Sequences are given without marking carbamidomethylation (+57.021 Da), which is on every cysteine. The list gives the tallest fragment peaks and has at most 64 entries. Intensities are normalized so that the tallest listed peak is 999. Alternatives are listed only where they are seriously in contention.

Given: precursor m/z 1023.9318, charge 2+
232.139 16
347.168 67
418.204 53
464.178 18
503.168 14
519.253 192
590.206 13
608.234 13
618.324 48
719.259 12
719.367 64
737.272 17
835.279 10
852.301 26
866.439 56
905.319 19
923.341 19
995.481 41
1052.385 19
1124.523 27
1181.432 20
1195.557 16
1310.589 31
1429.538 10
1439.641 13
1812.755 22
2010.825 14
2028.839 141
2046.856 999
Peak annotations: 2046.856: parent; 519.253: y5; 347.168: y3; 719.367: y7; 866.439: y8; 418.204: y4; 618.324: y6; 995.481: y9; 1310.589: y12; 1124.523: y10; 852.301: b8; 1812.755: y17; 1181.432: b11; 923.341: b9; 905.319: b9-H2O; 1052.385: b10; 464.178: b4; 737.272: b7; 232.139: y2; 1195.557: y11; 608.234: b6; 1439.641: y13; 719.259: b7-H2O; 835.279: b8-NH3; 1429.538: b13
Rank 1: YADNGSEDAEEFTVTAN(+0.98)GR, firm
Calculated monoisotopic mass: 2045.8450 Da
Precursor mass error: +2.0 ppm
Backbone bonds with an ion: 14 of 18
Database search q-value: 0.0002
Residues the ladder does not order: Y1-A2, D3-N4, G5-S6, G18-R19

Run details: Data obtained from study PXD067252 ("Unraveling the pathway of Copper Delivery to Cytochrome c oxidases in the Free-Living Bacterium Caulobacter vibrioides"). The sample is from Caulobacter vibrioides NA1000. Digestion of the proteins employed trypsin. Acquisition was done on timsTOF Pro.